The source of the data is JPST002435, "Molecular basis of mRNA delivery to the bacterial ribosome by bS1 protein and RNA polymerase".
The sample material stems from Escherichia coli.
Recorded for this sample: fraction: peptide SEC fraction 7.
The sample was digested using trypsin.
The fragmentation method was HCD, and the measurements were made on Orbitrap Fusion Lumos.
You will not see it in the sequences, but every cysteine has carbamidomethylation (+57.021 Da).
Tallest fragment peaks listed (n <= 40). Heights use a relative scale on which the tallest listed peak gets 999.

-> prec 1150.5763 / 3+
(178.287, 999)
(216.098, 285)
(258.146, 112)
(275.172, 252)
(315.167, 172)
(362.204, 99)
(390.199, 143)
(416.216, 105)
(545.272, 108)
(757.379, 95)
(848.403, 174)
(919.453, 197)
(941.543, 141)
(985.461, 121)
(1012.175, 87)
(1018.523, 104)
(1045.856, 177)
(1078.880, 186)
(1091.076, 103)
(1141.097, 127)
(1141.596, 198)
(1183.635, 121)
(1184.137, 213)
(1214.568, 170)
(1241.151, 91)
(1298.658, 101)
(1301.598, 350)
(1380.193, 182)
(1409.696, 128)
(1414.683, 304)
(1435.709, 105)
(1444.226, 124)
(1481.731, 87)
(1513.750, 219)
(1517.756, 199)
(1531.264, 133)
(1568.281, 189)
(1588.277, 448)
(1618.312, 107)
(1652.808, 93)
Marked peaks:
  275.172 y2 +QK
  390.199 y3 +D
  848.403 y7
  985.461 y8 +H
  1214.568 y10 +TQ
  1301.598 y11 +S
  1414.683 y12 +L
  1513.750 y13 +V
  757.379 y13 2+
  1091.076 y20 2+
  1183.635 y22 2+ +GK
  1241.151 y23 2+ +D
  1298.658 y24 2+ +D
  1380.193 y25 2+ +Y
  1444.226 y26 2+ +Q
  1517.756 y27 2+ +F
  1568.281 y28 2+ +T
  1045.856 y28 3+
  1078.880 y29 3+ +V
  216.098 b2 +SQ
  315.167 b3 +V
  416.216 b4 +T
  1481.731 b13
  919.453 b17 2+
  1018.523 b19 2+ +VV
  1409.696 b26 2+
  1588.277 b29 2+ +EID
  258.146 y2-NH3
  1435.709 y26-NH3 2+
  545.272 b5-H2O
  1184.137 y22 2+ iso1
Rank 1: SQVTFQYDDGKIVGIDAVVLSTQHSEEIDQK, probability 99%
Chemical formula: C150H237N39O54 | Theoretical neutral mass: 3448.6998 Da | Explained intensity: 73% | Bond coverage: 20 of 30 | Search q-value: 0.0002 | Neutral mass: 3448.707 Da